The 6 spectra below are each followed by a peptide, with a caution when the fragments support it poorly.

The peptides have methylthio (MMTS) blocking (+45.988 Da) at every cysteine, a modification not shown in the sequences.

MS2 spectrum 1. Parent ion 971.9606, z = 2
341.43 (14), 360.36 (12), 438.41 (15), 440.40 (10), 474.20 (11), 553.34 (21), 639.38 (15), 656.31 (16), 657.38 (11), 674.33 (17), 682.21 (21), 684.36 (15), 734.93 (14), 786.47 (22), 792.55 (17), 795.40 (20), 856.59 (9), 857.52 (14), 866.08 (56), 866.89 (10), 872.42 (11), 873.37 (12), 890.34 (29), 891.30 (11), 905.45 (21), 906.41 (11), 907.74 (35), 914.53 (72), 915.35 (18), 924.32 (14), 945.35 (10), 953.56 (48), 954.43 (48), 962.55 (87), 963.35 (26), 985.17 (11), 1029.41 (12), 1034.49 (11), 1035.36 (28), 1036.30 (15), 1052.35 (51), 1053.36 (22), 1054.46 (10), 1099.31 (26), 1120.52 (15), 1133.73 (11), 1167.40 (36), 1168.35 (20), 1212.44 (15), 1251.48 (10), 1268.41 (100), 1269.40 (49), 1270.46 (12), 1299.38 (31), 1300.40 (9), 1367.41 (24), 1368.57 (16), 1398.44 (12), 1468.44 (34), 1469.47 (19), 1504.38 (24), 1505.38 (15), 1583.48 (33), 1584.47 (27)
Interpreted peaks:
mz,ion
553.34,y_4
682.21,y_5 +E
795.40,y_6 +L
924.32,y_7 +E
1052.35,y_8 +Q
1167.40,y_9 +D
1268.41,y_10 +T
1367.41,y_11 +V
684.36,y_11²⁺
1468.44,y_12 +T
734.93,y_12²⁺
1583.48,y_13 +D
792.55,y_13²⁺
866.08,y_14²⁺ +F
914.53,y_15²⁺ +P
474.20,b_4
674.33,b_6 +TV
890.34,b_8 +TD
1504.38,b_13
1035.36,y_8-NH3
1251.48,y_10-NH3
656.31,b_6-H2O
962.55,prec-H2O²⁺
891.30,b_8 M+1
1036.30,y_8-NH3 M+1
1053.36,y_8 M+1
1168.35,y_9 M+1
1269.40,y_10 M+1
1368.57,y_11 M+1
1469.47,y_12 M+1
1505.38,b_13 M+1
1584.47,y_13 M+1
Suggested sequence: NPFDTVTDQELEDYKK picked at isotope +1 (confident, 99%)
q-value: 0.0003
Taxon: Bemisia tabaci

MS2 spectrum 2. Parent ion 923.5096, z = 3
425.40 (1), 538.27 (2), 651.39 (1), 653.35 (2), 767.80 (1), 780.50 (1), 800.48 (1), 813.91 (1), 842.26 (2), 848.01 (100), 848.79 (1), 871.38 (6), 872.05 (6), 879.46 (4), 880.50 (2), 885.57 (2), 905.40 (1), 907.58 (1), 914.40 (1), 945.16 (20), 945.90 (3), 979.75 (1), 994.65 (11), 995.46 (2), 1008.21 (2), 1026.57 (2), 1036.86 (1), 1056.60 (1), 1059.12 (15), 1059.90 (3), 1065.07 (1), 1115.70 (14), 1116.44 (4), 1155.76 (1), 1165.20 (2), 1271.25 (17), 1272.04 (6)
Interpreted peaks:
mz,ion
994.65,y_17²⁺
1059.12,y_18²⁺ +E
1115.70,y_19²⁺ +I
1165.20,y_20²⁺ +V
1271.25,y_22²⁺ +PD
848.01,y_22³⁺
885.57,y_23³⁺ +L
651.39,b_6
945.16,b_17²⁺ or y_16²⁺
Suggested sequence: ILPDVIEVFPTSVIHVEYEQQALK picked at isotope +1 (fairly confident, 90%)
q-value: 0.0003
Taxon: Bemisia tabaci

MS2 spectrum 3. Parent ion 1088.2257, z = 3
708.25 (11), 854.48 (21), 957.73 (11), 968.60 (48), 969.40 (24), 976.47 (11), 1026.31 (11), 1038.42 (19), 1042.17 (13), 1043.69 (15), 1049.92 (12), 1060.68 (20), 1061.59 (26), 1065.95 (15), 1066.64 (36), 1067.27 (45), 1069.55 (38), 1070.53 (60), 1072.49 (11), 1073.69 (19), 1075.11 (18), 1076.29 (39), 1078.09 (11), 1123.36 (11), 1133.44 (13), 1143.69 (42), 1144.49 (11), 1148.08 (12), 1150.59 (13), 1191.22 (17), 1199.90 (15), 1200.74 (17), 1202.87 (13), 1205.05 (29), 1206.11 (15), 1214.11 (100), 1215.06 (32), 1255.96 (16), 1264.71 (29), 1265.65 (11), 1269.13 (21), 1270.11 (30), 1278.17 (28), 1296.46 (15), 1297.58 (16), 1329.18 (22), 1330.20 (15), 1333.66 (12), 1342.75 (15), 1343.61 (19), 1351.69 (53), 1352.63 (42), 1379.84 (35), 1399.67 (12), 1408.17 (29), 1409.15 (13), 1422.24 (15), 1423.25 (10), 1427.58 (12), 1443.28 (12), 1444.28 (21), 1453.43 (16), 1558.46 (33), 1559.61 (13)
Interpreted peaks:
mz,ion
1133.44,y_10
1296.46,y_11 +Y
1070.53,y_19²⁺
1143.69,y_20²⁺ +F
1264.71,y_22²⁺ +EI
1329.18,y_23²⁺ +E
1379.84,y_24²⁺ +T
1453.43,y_25²⁺ +M(+15.99)
976.47,b_8
1123.36,b_9 +F
1558.46,b_27²⁺
Suggested sequence: DKIM(+15.99)TEEIFGPVLTIYVYEDKDLDSALK picked at isotope +1 (fairly confident, 90%)
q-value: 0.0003
Taxon: Bemisia tabaci

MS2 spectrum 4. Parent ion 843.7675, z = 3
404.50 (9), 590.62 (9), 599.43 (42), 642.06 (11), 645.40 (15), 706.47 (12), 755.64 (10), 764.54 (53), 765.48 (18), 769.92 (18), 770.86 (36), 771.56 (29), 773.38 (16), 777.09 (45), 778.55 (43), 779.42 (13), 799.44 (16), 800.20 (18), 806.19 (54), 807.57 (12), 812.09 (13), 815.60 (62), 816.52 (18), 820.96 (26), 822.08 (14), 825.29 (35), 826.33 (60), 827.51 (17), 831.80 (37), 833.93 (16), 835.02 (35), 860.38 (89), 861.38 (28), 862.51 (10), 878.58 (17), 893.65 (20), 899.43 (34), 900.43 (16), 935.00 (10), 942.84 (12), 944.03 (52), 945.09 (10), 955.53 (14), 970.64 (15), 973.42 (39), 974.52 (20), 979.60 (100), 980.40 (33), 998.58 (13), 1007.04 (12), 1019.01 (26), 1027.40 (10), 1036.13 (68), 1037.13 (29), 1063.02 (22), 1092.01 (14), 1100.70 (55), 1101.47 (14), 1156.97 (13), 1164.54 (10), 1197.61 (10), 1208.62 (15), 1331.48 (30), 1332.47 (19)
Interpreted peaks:
mz,ion
645.40,y_5
773.38,y_6 +Q
860.38,y_7 +S
973.42,y_8 +L
1197.61,y_10 +SH
599.43,y_10²⁺
815.60,y_14²⁺
893.65,y_15²⁺ +R
944.03,y_16²⁺ +T
979.60,y_17²⁺ +A
1036.13,y_18²⁺ +I
1100.70,y_19²⁺ +E
1164.54,y_20²⁺ +Q
777.09,y_20³⁺
899.43,b_8
1331.48,b_12
778.55,b_14²⁺ +SH
835.02,b_15²⁺ +L
878.58,b_16²⁺ +S
942.84,b_17²⁺ +Q
1063.02,b_19²⁺ +QL
955.53,y_8-H2O
861.38,y_7 M+1
900.43,b_8 M+1
974.52,y_8 M+1
1332.47,b_12 M+1
Suggested sequence: LSQEIATRPGYDSHLSQQLTQR picked at isotope +1 (confident, 99%)
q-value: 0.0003
Taxon: Bemisia tabaci

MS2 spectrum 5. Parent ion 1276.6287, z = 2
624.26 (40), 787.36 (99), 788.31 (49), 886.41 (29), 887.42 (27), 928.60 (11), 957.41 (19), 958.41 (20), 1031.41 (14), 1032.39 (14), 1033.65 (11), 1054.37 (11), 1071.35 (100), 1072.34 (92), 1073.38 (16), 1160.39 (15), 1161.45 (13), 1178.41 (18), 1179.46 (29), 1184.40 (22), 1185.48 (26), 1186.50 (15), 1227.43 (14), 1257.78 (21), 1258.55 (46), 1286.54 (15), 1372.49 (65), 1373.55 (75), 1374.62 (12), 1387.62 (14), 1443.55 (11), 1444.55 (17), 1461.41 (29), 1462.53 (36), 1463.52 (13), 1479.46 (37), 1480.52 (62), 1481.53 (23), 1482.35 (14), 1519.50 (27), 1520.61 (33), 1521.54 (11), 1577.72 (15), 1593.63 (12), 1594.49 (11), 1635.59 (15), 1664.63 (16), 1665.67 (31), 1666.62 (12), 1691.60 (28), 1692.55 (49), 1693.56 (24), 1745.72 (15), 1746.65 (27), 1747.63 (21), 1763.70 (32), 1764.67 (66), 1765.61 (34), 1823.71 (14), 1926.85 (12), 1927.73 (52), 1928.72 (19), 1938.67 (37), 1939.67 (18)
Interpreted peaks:
mz,ion
624.26,y_5
787.36,y_6 +Y
886.41,y_7 +V
957.41,y_8 +A
1185.48,y_10 +IN(+0.98)
1286.54,y_11 +T
1373.55,y_12 +S
1520.61,y_13 +F
1635.59,y_14 +D
1692.55,y_15 +G
1823.71,y_16 +M
1938.67,y_17 +D
1031.41,b_10
1178.41,b_11 +F
1479.46,b_14 +STI
1665.67,b_16 +N(+0.98)A
1764.67,b_17 +V
1927.73,b_18 +Y
1054.37,y_9-H2O
1160.39,b_11-H2O
1577.72,b_15-NH3
1746.65,b_17-H2O
788.31,y_6 M+1
1161.45,b_11-H2O M+1
1186.50,y_10 M+1
1374.62,y_12 M+1
1521.54,y_13 M+1
1666.62,b_16 M+1
1693.56,y_15 M+1
1747.63,b_17-H2O M+1
1765.61,b_17 M+1
1928.72,b_18 M+1
1939.67,y_17 M+1
Suggested sequence: TTILLADMGDFSTIN(+0.98)AVYSENFK picked at isotope +1 (leaning, 80%); else TTILLADMGDFSTINAVYSEN(+0.98)FK picked at isotope +1 (doubtful, 10%)
Taxon: Bemisia tabaci

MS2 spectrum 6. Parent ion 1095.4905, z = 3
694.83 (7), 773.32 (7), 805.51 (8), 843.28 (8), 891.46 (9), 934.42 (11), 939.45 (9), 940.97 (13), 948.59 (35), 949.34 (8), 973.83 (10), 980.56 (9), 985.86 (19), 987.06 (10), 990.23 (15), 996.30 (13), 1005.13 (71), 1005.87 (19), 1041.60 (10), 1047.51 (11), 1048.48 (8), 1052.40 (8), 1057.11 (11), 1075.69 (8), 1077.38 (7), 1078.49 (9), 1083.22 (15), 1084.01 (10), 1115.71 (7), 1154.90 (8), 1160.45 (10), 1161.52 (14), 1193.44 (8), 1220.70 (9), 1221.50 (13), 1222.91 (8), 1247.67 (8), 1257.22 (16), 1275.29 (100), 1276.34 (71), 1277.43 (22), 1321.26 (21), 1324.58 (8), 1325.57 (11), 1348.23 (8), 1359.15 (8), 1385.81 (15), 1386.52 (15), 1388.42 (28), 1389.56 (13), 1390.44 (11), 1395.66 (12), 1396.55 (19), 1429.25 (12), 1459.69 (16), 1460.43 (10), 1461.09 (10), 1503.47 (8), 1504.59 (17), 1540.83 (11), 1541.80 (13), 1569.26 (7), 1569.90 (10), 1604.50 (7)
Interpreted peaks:
mz,ion
843.28,y_7
990.23,y_8 +F
1275.29,y_11 +PST
1388.42,y_12 +L
694.83,y_12²⁺
1503.47,y_13 +D
1604.50,y_14 +T
934.42,b_9
1047.51,b_10 +I
1160.45,b_11 +I
948.59,b_18²⁺
1005.13,b_19²⁺ +L
1221.50,b_23²⁺
1321.26,b_25²⁺ +AE
1385.81,b_26²⁺ +E
1429.25,b_27²⁺ +S
1569.26,b_29²⁺ +CM
1459.69,b_14-H2O
939.45,b_18-H2O²⁺
1247.67,b_24-H2O²⁺
1048.48,b_10 M+1
1276.34,y_11 M+1
1389.56,y_12 M+1
Suggested sequence: HGLQAQAVEIIGMEMATDLPSTFAEESCMK picked at isotope +1 (tentative, 60%); else HGLQAQ(+0.98)AVEIIGMEMATDLPSTFAEESCMK (doubtful, 25%); else HGLQ(+0.98)AQAVEIIGMEMATDLPSTFAEESCMK (doubtful, 15%)
Deamidation and a 13C precursor both add about 1 Da.
Taxon: Bemisia tabaci

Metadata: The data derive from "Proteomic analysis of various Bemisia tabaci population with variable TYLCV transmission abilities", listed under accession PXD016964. Species sampled: Bemisia tabaci. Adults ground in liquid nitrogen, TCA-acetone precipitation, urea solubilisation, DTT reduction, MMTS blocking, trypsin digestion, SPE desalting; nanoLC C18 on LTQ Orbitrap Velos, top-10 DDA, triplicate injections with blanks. Experimental condition: material: whole adult insects; medium: cotton seedlings. Protease used: trypsin. MS/MS acquired on LTQ Orbitrap Velos. Fragment masses are of low resolution, good to about 0.5 m/z.